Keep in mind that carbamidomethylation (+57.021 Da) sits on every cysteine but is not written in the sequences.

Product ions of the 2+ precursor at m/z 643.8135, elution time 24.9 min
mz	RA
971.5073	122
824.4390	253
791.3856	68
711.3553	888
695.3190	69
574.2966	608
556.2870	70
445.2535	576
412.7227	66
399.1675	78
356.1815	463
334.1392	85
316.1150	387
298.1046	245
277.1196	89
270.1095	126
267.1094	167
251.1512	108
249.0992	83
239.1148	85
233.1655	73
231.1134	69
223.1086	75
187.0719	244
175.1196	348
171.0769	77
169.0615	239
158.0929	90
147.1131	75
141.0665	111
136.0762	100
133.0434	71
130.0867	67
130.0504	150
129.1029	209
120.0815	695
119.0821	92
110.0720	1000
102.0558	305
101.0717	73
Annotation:
175.1196: y1 +R
445.2535: y5
574.2966: y6 +E
711.3553: y7 +H
356.1815: y7(2+)
824.4390: y8 +L
412.7227: y8(2+)
971.5073: y9 +F
187.0719: b2 +EG
316.1150: b3 +E
158.0929: y1-NH3
556.2870: y6-H2O
169.0615: b2-H2O
298.1046: b3-H2O
695.3190: b6-H2O
102.0558: a1
239.1148: HE-CO internal
249.0992: HE-H2O internal
251.1512: LH internal
267.1094: HE internal
277.1196: EF internal
334.1392: GEF internal
110.0720: immonium H
120.0815: immonium F
Interpretation: EGEFLHEGGGVR
Match confidence: 99%
Calculated mass: 1285.6051 Da; Matched intensity: 83%; Measured neutral mass: 1285.612 Da; Stretches of unproven order: E1-G2, G8-V11

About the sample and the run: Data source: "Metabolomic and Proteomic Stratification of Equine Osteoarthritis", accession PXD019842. The material is from Equus caballus. Conditions of this sample: material: synovial fluid; extract: native (no depletion). The enzyme used for digestion was trypsin. Acquisition instrument: Q Exactive.